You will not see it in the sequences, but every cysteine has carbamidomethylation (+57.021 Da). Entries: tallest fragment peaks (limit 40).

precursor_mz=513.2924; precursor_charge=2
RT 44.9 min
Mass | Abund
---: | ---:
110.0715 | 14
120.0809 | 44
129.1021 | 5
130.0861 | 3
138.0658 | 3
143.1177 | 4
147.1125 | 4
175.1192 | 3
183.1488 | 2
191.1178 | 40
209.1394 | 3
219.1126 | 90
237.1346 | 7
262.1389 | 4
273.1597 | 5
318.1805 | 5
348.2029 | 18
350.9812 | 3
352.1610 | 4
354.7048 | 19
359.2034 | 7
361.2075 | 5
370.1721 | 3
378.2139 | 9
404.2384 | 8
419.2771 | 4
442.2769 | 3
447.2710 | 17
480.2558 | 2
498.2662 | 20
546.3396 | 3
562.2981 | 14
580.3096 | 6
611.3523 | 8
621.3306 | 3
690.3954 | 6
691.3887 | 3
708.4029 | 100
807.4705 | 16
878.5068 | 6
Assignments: y1+ +K (147.1125), y2+ +D (262.1389), y3+ +V (361.2075), y4+ +H (498.2662), y5+ +L (611.3523), y6+ +P (708.4029), y6++ (354.7048), y7+ +V (807.4705), y7++ (404.2384), y8+ +A (878.5068), b2+ +FA (219.1126), b3+ +V (318.1805), y1-H2O+ (129.1021), y1-NH3+ (130.0861), y4-H2O+ (480.2558), y6-H2O+ (690.3954), a2+ (191.1178), HV-CO internal (209.1394), HV internal (237.1346), PLH internal (348.2029), HVD internal (352.1610), VPLH internal (447.2710), PLHVD internal (562.2981), Imm-H (110.0715), Imm-F (120.0809)
Likeliest peptide: FAVPLHVDK, 99%
Molecular formula: C49H76N12O12; Calculated monoisotopic mass: 1024.5706 Da; Mass error: -0.3 ppm; Share of listed intensity explained: 88%; Cleavages seen: 8 of 8; Source protein: Beta,beta-carotene 15,15'-dioxygenase (BCO1, Q9HAY6); Location: 359-367; Protein's organism: Homo sapiens; Neutral mass: 1024.570 Da; Order not fixed by the main ion series: none

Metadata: Sample: Homo sapiens. Digest: trypsin. Fragmentation = HCD.